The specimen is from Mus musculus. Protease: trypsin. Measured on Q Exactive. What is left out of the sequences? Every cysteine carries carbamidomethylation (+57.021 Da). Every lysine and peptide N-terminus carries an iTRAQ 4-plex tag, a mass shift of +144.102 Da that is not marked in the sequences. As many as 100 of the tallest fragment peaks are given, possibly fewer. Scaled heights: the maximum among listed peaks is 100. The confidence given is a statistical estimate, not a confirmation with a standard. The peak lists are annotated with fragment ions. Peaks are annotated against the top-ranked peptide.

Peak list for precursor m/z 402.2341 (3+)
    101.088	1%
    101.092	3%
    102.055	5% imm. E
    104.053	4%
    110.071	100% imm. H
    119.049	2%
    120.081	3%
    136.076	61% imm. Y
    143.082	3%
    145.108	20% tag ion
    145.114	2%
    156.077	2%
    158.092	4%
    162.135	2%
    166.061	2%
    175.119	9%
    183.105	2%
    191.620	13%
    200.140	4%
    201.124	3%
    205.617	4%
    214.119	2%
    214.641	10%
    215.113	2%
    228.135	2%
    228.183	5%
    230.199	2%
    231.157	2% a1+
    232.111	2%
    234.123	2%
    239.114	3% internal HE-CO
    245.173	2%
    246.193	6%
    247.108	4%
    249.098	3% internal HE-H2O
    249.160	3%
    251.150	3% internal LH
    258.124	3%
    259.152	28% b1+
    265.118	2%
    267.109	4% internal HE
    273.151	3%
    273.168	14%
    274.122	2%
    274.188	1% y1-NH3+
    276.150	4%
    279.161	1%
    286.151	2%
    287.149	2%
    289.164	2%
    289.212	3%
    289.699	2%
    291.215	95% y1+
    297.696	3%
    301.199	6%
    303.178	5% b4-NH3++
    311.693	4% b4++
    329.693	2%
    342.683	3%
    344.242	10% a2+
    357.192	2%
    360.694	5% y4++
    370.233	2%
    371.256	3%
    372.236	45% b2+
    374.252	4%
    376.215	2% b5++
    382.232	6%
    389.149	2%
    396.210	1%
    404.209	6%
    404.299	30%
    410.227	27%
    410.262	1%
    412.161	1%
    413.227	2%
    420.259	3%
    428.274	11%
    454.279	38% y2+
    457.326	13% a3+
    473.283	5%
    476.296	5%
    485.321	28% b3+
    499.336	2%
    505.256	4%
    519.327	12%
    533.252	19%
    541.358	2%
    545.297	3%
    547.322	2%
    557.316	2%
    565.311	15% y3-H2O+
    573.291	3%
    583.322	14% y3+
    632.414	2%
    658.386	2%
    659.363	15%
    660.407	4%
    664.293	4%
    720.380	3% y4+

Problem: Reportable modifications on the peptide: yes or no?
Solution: Modifications to report: none.

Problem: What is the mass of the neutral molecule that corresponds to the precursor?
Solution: The calculation (m/z − 1.00728) × 3 returns 1203.680 Da.

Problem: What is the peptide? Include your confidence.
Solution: NLLHEYK
Probability correct: 99%

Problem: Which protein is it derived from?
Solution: Calmin (Clmn, Q8C5W0), residues 79 to 85.